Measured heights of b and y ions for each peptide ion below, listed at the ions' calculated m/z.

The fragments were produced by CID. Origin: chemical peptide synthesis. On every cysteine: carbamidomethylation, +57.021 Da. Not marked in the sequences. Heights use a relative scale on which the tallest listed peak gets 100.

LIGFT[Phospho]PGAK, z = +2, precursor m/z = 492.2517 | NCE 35
757.328 : 100.00 = y(7)
227.175 : 23.00 = b(2)
372.224 : 7.00 = y(4)
435.710 : 5.00 = y(8)²⁺
553.238 : 4.00 = y(5)
700.307 : 3.00 = y(6)
870.412 : 2.00 = y(8)
284.197 : 1.00 = b(3)
431.265 : 1.00 = b(4)
612.279 : 1.00 = b(5)

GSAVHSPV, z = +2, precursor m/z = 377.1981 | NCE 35
609.336 : 100.00 = y(6)
305.171 : 70.02 = y(6)²⁺
538.298 : 52.00 = y(5)
318.659 : 49.00 = b(7)²⁺
145.061 : 28.00 = b(2)
439.230 : 24.00 = y(4)
539.257 : 24.00 = b(6)
348.687 : 22.00 = y(7)²⁺
302.171 : 18.01 = y(3)
452.225 : 18.01 = b(5)
215.139 : 15.00 = y(2)
636.310 : 9.00 = b(7)
315.166 : 8.00 = b(4)
216.098 : 7.00 = b(3)
270.132 : 3.00 = b(6)²⁺
118.086 : 2.00 = y(1)
269.653 : 2.00 = y(5)²⁺

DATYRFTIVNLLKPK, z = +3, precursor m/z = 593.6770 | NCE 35
712.472 : 100.00 = y(6)
968.484 : 77.98 = b(8)
485.345 : 75.98 = y(4)
796.980 : 66.99 = y(13)²⁺
811.540 : 39.99 = y(7)
647.843 : 37.99 = b(11)²⁺
406.274 : 33.01 = y(7)²⁺
746.456 : 31.01 = y(12)²⁺
244.166 : 26.00 = y(2)
855.400 : 24.00 = b(7)
1067.552 : 23.00 = b(9)
372.261 : 18.99 = y(3)
356.739 : 15.00 = y(6)²⁺
1181.595 : 13.00 = b(10)
816.959 : 11.00 = b(14)²⁺
924.624 : 11.00 = y(8)
534.280 : 10.00 = b(9)²⁺
598.429 : 10.00 = y(5)
462.816 : 9.00 = y(8)²⁺
428.203 : 8.00 = b(7)²⁺
586.874 : 8.00 = y(10)²⁺
754.352 : 7.00 = b(6)
704.385 : 6.00 = b(12)²⁺
288.119 : 5.00 = b(3)
607.283 : 5.00 = b(5)
768.433 : 5.00 = b(13)²⁺
1407.763 : 5.00 = b(12)
664.924 : 4.00 = y(11)²⁺
187.071 : 3.00 = b(2)
377.680 : 3.00 = b(6)²⁺
513.340 : 3.00 = y(9)²⁺
243.176 : 2.00 = y(4)²⁺
299.718 : 2.00 = y(5)²⁺
1294.679 : 2.00 = b(11)

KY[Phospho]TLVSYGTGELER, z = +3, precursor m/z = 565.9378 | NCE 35
685.332 : 100.00 = b(5)
547.252 : 98.00 = b(9)²⁺
372.132 : 91.99 = b(2)
761.379 : 60.01 = y(7)
772.364 : 56.98 = b(6)
603.310 : 47.00 = y(5)
546.288 : 38.99 = y(4)
386.686 : 33.01 = b(6)²⁺
586.264 : 32.01 = b(4)
696.826 : 28.00 = b(12)²⁺
935.427 : 28.00 = b(7)
506.241 : 26.00 = y(9)²⁺
343.170 : 25.00 = b(5)²⁺
468.217 : 25.00 = b(7)²⁺
304.162 : 22.00 = y(2)
417.246 : 22.00 = y(3)
462.725 : 21.00 = y(8)²⁺
704.357 : 18.99 = y(6)
640.284 : 15.00 = b(11)²⁺
381.193 : 14.00 = y(7)²⁺
352.682 : 12.00 = y(6)²⁺
175.119 : 7.00 = y(1)
473.180 : 6.00 = b(3)
612.317 : 5.00 = y(11)²⁺
575.763 : 4.00 = b(10)²⁺
992.449 : 4.00 = b(8)
924.442 : 3.00 = y(8)
302.158 : 2.00 = y(5)²⁺
662.841 : 2.00 = y(12)²⁺
784.356 : 2.00 = y(13)²⁺
1011.474 : 2.00 = y(9)
273.648 : 1.00 = y(4)²⁺

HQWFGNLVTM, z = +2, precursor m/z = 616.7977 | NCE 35
982.489 : 100.00 = b(8)
542.272 : 89.01 = b(9)²⁺
251.106 : 52.00 = y(2)
599.273 : 36.01 = b(4)
491.748 : 22.00 = b(8)²⁺
883.421 : 18.01 = b(7)
1083.537 : 11.00 = b(9)
442.214 : 8.00 = b(7)²⁺
463.258 : 7.00 = y(4)
350.174 : 6.00 = y(3)
770.337 : 6.00 = b(6)
452.204 : 5.00 = b(3)
781.391 : 4.00 = y(7)
577.301 : 3.00 = y(5)
634.323 : 3.00 = y(6)
656.294 : 1.00 = b(5)